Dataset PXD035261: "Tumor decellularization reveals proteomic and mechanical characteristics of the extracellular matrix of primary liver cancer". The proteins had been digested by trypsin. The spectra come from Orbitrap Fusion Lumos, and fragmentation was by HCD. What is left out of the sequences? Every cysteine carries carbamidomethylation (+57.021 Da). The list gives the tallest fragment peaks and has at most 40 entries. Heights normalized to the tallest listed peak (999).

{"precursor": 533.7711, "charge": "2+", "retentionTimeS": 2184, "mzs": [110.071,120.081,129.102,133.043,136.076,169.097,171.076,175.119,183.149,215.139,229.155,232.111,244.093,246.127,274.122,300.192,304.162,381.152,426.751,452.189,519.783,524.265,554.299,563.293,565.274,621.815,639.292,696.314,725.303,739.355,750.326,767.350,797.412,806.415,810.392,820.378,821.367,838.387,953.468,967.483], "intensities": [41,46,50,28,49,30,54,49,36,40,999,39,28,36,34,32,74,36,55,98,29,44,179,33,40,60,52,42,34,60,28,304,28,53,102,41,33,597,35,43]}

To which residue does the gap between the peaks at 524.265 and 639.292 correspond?
Observed difference: 115.027. Matching residue: aspartate (D). Residue mass: 115.027.

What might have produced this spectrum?
1. CLIHDGAAPI (prob. 99%)

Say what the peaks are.
229.16: y(2); 838.39: b(8); 767.35: b(7); 810.39: a(8); 739.36: a(7); 639.29: b(5); 524.27: b(4); 696.31: b(6); 820.38: b(8)-H2O; 110.07: immonium H; 381.15: internal-HDGA; 246.13: a(2); 274.12: b(2); 300.19: y(3); 169.10: internal-AP; 244.09: internal-DGA; 133.04: a(1)

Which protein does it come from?
Basement membrane-specific heparan sulfate proteoglycan core protein (HSPG2, P98160), residues 3043 to 3052.

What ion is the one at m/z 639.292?
m/z 639.292 = b(5); the first 5 residues (CLIHD), charge 1+.

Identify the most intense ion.
It is y(2) at m/z 229.155: the last 2 residues (PI), charge 1+.

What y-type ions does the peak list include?
y2 and y3.